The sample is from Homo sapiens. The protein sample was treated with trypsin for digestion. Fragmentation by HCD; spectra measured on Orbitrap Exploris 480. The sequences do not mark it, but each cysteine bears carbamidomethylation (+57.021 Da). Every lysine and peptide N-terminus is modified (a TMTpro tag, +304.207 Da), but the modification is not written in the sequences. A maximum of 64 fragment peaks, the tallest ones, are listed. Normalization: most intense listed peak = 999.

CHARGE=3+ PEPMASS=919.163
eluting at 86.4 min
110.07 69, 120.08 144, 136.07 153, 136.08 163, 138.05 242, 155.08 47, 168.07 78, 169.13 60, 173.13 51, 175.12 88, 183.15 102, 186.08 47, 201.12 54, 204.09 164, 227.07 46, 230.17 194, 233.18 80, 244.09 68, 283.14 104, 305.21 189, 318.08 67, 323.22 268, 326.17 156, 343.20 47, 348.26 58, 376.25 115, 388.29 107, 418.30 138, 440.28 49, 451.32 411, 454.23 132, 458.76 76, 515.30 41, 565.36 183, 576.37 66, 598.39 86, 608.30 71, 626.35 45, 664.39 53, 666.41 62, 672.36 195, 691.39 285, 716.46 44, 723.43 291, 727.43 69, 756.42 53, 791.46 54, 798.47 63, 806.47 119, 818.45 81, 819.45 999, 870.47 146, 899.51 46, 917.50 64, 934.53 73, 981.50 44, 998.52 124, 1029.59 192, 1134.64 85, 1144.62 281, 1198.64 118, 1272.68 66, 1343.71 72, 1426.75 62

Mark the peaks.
[(451.32, "y1 +K"), (565.36, "y2 +N"), (666.41, "y3 +T"), (723.43, "y4 +G"), (870.47, "y5 +M[Oxidation]"), (998.52, "y6 +Q"), (1198.64, "y8 +SL"), (418.30, "b1 +L"), (576.37, "b3 +GT"), (691.39, "b4 +D"), (819.45, "b5 +Q"), (1029.59, "b7 +PL"), (1144.62, "b8 +D"), (1343.71, "b10 +QA"), (806.47, "y5-CH4SO"), (934.53, "y6-CH4SO"), (981.50, "y6-NH3"), (1134.64, "y8-CH4SO"), (1426.75, "b11-H2O"), (791.46, "a5"), (173.13, "IS-CO internal"), (201.12, "IS internal"), (244.09, "DQ internal"), (326.17, "PLD internal"), (454.23, "DQPL internal"), (305.21, "whole tag")]

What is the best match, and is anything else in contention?
  LGTDQPLDQATISLQM[Oxidation]GTNK: 0.99

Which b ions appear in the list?
b1, b3, b4, b5, b7, b8 and b10.

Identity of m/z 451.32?
The annotation at m/z 451.32 is y1, which stands for the last residue (K), charge 1+.

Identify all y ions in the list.
y1, y2, y3, y4, y5, y6 and y8.

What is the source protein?
Calponin-1 (CNN1, P51911), residues 193 to 212.